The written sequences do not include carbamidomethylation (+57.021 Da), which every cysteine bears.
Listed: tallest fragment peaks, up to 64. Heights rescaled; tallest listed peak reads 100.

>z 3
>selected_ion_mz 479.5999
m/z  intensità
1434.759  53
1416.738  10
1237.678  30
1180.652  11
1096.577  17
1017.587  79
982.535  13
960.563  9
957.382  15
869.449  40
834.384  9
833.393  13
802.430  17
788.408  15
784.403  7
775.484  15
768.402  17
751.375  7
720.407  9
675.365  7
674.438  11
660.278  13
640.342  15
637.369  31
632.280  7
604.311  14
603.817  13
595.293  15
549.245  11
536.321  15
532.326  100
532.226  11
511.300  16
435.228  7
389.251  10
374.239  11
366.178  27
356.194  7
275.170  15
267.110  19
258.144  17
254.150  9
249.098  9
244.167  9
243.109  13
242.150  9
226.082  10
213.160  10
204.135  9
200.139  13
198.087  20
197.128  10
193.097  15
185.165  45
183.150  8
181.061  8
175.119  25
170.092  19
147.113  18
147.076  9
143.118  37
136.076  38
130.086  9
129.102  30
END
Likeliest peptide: VLQNLTQEHVQK (firm, 99%)
PTMs: none
Elemental formula: C62H105N19O20
Theoretical neutral mass: 1435.7783 Da
Explained intensity: 30%
Backbone bonds with an ion: 10 of 11
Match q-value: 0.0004
Protein: Caprin-2 (Caprin2, Q05A80)
Neutral mass: 1435.778 Da
Peptide ends: one end was not made by the enzyme
Ion assignments: 185.165 = a2, 869.449 = y7, 129.102 = y1-H2O, 366.178 = int. EHV, 147.113 = y1, 768.402 = y6, 1096.577 = y9, 258.144 = y2-NH3, 511.300 = y4, 640.342 = y5, 275.170 = y2, 604.311 = y10-NH3++, 982.535 = y8, 603.817 = y10-H2O++, 374.239 = y3, 213.160 = b2, 130.086 = y1-NH3, 751.375 = y6-NH3, 435.228 = y7++, 356.194 = int. LQN

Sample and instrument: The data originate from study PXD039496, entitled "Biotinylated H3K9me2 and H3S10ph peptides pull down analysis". Taxon: Mus musculus. Mouse spermatogonial stem cells were differentiated in vitro for 48 h by co-culture with testicular somatic cells, and lysates were used for pull-down with biotinylated histone H3 peptides. Unmodified H3, H3K9me2 and H3S10ph peptide baits (three replicates each) were compared to identify modification-specific binding proteins. Sample conditions: strain: EGFP-SSC cell line; material: spermatogonial stem cell lysate; treatment: H3K9me2 peptide bait; time: 48 h differentiation co-culture; extract: biotin-streptavidin peptide pull-down, on-bead digest. Digestion of the proteins employed trypsin. The instrument used was Orbitrap Fusion Lumos. Note that fragments of known charge are reported as if singly charged.